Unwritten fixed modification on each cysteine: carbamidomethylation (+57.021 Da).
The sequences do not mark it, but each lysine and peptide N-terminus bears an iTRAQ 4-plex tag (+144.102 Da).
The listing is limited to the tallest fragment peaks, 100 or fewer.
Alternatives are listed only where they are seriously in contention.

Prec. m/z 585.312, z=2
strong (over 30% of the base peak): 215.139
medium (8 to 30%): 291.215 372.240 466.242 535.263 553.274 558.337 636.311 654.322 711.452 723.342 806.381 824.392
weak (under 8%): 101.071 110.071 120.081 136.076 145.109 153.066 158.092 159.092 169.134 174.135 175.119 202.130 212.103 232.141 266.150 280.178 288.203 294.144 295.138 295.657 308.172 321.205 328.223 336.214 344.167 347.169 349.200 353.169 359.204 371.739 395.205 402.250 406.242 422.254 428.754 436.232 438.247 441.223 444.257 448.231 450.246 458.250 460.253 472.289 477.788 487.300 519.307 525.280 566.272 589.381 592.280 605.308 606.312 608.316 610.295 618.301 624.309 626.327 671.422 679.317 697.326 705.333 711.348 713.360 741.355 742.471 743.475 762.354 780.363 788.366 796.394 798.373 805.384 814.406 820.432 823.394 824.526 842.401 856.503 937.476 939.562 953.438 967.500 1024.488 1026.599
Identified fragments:
ion	m/z
y2	215.139
y3	328.223
b1	308.172
b2	395.205
b3	466.242
b4	553.274
b5	654.322
b6	741.355
b7	842.401
b3-H2O	448.231
b4-H2O	535.263
b5-H2O	636.311
b6-H2O	723.342
b7-H2O	824.392
b8-H2O	937.476
a1	280.178
a3	438.247
a4	525.280
a5	626.327
a6	713.360
a7	814.406
immonium Y	136.076
intact tag	145.109
Candidate peptides:
  YSASTSTLPV, probability 0.99
Elemental formula: C49[13C]3H84N11[15N]O18
Monoisotopic mass: 1168.6098 Da
Matched intensity: 53%
Bonds covered: 8 of 9
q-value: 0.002
Precursor neutral mass: 1168.609 Da
Order not shown by the fragments: P9-V10

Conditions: Sample source (organism): Mus musculus. Sample conditions: material: sperm; itraq mix: Cmtm4 knockout and wild type. Peptides were produced with trypsin as the protease. The experiment used Q Exactive as its mass spectrometer.